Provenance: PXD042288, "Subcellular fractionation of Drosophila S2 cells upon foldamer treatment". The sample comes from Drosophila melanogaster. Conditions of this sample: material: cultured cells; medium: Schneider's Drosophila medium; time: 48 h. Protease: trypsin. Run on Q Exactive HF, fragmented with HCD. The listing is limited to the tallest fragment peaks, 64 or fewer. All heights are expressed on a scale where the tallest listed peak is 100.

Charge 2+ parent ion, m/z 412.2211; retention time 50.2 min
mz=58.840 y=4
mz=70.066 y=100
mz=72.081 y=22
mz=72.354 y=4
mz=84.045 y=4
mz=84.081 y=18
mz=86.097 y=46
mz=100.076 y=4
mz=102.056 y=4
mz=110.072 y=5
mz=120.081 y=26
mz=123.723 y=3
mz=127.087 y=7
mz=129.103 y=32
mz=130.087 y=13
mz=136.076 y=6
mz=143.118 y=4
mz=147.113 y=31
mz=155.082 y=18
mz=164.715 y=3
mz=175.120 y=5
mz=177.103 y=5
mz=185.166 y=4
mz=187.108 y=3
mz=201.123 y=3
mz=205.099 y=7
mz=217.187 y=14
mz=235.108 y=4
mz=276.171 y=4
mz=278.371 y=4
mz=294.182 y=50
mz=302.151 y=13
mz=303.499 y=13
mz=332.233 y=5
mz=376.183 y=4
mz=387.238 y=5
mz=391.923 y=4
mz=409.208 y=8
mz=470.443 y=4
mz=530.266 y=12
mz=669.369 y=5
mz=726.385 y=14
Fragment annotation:
P immonium: 70.066
y2+: 294.182
L/I immonium: 86.097
y1-H2O+: 129.103
y1+: 147.113
F immonium: 120.081
b2+: 155.082
K-NH3 immonium: 84.081
y6+: 726.385
b3+: 302.151
y1-NH3+: 130.087
b5+: 530.266
y3+: 409.208
internal GF: 205.099
a2+: 127.087
y5+: 669.369
internal GF-CO: 177.103
y2-H2O+: 276.171
Peptide: PGFLDFK 95%
Mods: none
Intensity explained: 75%
Taxon: Drosophila melanogaster
Residues the ladder does not order: none